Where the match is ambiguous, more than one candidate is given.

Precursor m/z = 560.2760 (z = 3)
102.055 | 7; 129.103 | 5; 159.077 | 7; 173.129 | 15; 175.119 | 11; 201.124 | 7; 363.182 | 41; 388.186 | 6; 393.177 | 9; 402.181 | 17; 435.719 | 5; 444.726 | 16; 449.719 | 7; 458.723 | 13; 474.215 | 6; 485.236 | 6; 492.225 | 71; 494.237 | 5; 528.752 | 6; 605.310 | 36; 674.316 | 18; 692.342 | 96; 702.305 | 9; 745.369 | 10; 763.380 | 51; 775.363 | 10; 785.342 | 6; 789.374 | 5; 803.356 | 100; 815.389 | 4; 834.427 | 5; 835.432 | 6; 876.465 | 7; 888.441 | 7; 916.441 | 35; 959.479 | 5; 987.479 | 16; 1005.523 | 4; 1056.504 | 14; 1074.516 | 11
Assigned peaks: 175.119 (y1) | 363.182 (y3) | 492.225 (y4) | 605.310 (y5) | 692.342 (y6) | 763.380 (y7) | 876.465 (y8) | 159.077 (b2) | 674.316 (b6) | 803.356 (b7) | 402.181 (b7^2) | 916.441 (b8) | 458.723 (b8^2) | 987.479 (b9) | 1074.516 (b10) | 474.215 (y4-H2O) | 745.369 (y7-H2O) | 785.342 (b7-H2O) | 393.177 (b7-H2O^2) | 449.719 (b8-H2O^2) | 485.236 (b9-H2O^2) | 1056.504 (b10-H2O) | 528.752 (b10-H2O^2) | 775.363 (a7) | 888.441 (a8) | 959.479 (a9) | 173.129 (SL-CO internal) | 201.124 (SL internal) | 102.055 (E immonium)
Likeliest peptide: TGTREEELASLEGMR (confidence 99%)
Modifications: none
Mass error: +4.1 ppm
Matched intensity: 90%
Bonds covered: 9 of 14
Observed mass: 1677.806 Da
Residues whose order the peaks leave open: T1-G2, T3-E6, G13-M14

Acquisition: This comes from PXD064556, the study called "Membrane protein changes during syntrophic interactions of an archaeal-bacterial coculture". The study covers Nitratidesulfovibrio vulgaris str. Hildenborough and Methanococcus maripaludis S2. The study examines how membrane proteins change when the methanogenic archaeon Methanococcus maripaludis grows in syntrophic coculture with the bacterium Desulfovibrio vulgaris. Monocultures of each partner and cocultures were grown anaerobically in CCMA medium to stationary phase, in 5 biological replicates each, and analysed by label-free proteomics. Experimental condition: material: whole cells; medium: CCMA medium, anaerobic, 37 °C; time: stationary phase. Protease: trypsin. How were the spectra acquired? On Orbitrap Exploris 480, using HCD.